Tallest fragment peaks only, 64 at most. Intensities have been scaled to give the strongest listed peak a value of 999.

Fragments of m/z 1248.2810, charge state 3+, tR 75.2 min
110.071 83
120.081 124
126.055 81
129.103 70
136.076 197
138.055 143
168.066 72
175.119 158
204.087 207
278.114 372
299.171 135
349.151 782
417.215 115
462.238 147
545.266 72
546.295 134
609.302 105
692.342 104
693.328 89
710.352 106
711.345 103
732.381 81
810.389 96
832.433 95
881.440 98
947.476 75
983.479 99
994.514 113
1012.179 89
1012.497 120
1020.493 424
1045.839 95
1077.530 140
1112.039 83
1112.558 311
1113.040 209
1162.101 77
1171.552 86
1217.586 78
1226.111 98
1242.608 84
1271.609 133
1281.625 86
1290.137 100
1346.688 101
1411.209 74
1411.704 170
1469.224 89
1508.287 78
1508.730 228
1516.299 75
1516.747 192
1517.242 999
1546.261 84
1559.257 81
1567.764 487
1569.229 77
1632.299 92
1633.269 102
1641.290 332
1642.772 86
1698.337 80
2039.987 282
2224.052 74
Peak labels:
- immonium H, 110.071
- immonium F, 120.081
- immonium Y, 136.076
- y1, 175.119
- b2, 278.114
- int(NAL), 299.171
- b3, 349.151
- b4, 462.238
- y5, 546.295
- b5, 609.302
- b6-H2O, 692.342
- b6-NH3, 693.328
- b6, 710.352
- y6, 732.381
- y8, 983.479
- y17++, 1020.493
- y19++, 1112.558
- y20++, 1162.101
- y21-NH3++, 1217.586
- y21++, 1226.111
- prec-NH3+++, 1242.608
- y10, 1271.609
- y22-NH3++, 1281.625
- y22++, 1290.137
- y23++, 1346.688
- y24++, 1411.209
- y24++ 13C, 1411.704
- y26-NH3++, 1508.730
- y26++, 1517.242
- y27-NH3++, 1559.257
- y27++, 1567.764
- y28-H2O++, 1632.299
- y28++, 1641.290
- y17, 2039.987
- y19, 2224.052
First choice: YNALFTPDELQQVALPLLSNEDC(cam)KNHWGSNIR - 0.99
PTMs: carbamidomethylation on C23
Elemental formula: C165H252N46O52S
Matched intensity: 70%
Bonds covered: 17 of 31
Source protein: chymotrypsin (ctrb.3, Q561U4)
Position in protein: 166-197
Taxon: Danio rerio

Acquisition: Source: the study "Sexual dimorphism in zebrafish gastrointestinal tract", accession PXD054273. Derived from Danio rerio. Cleavage enzyme: trypsin. The measurements used Q Exactive HF as the mass spectrometer and HCD for fragmentation.